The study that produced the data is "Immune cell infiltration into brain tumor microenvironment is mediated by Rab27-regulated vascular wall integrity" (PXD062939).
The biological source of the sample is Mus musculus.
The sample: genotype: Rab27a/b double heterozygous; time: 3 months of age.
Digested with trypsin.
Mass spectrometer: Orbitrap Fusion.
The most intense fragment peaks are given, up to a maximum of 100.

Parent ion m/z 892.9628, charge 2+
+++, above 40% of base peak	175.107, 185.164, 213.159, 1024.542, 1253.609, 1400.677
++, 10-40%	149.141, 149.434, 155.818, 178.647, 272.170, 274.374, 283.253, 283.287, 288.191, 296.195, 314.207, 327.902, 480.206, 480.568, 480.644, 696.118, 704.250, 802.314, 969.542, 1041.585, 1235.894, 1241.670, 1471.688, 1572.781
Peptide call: none found